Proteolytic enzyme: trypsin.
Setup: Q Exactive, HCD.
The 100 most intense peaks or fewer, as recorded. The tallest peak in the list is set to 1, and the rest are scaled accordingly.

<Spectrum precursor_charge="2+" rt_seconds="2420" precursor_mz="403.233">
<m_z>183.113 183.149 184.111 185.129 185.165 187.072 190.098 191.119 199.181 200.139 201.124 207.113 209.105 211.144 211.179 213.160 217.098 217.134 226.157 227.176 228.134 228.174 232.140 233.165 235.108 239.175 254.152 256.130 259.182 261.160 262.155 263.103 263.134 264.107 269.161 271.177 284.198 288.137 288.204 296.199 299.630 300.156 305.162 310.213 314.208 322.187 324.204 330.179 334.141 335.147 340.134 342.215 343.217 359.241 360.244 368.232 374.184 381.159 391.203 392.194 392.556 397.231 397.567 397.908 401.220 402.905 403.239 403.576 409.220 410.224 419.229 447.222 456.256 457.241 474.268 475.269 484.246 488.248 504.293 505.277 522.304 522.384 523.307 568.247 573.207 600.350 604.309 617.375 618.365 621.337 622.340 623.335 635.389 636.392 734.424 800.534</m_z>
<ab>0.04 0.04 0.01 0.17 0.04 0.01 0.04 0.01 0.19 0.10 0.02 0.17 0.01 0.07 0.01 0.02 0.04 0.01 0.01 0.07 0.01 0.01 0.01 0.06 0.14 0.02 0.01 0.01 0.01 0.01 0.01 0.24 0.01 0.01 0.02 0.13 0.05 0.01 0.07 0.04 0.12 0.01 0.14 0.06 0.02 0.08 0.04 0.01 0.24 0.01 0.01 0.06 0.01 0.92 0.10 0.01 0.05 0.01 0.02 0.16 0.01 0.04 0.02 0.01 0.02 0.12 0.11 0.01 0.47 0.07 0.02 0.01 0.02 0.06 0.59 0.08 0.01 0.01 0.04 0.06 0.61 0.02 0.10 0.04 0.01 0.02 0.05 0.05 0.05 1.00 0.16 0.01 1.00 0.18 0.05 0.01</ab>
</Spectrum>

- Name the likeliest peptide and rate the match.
  ALFDAIR
Conf.: secure

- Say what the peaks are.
  185.13  b2+
271.18  y2-NH3+
288.20  y2+
300.16  internal DAI
334.14  internal FDA
335.15  internal FDA iso1
342.22  y3-NH3+
343.22  y3-NH3+ iso1
359.24  y3+
360.24  y3+ iso1
419.23  a4+
447.22  b4+
456.26  y4-H2O+
457.24  y4-NH3+
474.27  y4+
475.27  y4+ iso1
604.31  y5-NH3+
621.34  y5+
622.34  y5+ iso1
734.42  y6+